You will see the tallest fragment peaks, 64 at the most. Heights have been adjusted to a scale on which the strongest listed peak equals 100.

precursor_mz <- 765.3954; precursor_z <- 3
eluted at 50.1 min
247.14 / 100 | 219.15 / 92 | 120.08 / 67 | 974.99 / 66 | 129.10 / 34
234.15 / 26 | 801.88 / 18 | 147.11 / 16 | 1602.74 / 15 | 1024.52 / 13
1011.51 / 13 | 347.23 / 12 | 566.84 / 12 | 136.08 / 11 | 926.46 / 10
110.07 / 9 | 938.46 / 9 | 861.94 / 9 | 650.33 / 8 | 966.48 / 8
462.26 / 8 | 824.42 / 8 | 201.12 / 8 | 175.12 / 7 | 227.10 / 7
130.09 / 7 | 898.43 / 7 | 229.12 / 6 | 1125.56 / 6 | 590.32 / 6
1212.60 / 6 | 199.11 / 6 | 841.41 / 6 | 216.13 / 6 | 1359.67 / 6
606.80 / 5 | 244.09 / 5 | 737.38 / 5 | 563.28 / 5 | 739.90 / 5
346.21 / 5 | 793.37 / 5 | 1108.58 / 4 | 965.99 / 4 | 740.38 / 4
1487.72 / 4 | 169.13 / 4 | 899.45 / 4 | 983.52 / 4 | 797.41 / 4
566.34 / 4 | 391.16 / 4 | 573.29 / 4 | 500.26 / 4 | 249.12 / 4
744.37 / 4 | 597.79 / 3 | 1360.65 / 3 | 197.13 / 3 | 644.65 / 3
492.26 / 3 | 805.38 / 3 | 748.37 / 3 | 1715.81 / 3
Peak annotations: 147.11 y(1) +K; 234.15 y(2) +S; 347.23 y(3) +I; 462.26 y(4) +D; 590.32 y(5) +Q; 737.38 y(6) +F; 824.42 y(7) +S; 938.46 y(8) +N; 1108.58 y(10) +GI; 739.90 y(13)++ +RLT; 797.41 y(14)++ +D; 861.94 y(15)++ +E; 926.46 y(16)++ +E; 974.99 y(17)++ +P; 650.33 y(17)+++; 1024.52 y(18)++ +V; 247.14 b(2) +VF; 346.21 b(3) +V; 129.10 y(1)-H2O; 130.09 y(1)-NH3; 216.13 y(2)-H2O; 573.29 y(5)-NH3; 965.99 y(17)-H2O++; 966.48 y(17)-NH3++; 219.15 a(2); 169.13 int. VP-CO; 197.13 int. VP; 199.11 int. PE-CO; 201.12 int. IS; 227.10 int. PE; 229.12 int. DI; 244.09 int. QD; 391.16 int. FQD; 120.08 F immonium
Possible sequences: {"VFVPEEDRLTGINSFQDISK": "very strong"}
PTMs: none | Formula: C102H160N26O34 | Calculated mass: 2293.1590 Da | Bond coverage: 15 of 19 | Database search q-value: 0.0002 | Measured neutral mass: 2293.164 Da

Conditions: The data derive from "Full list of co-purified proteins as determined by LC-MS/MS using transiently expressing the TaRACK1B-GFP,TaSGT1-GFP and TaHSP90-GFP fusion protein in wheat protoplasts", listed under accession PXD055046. The analysed material came from Triticum aestivum. Protease for the digest: trypsin. Fragmentation used: HCD.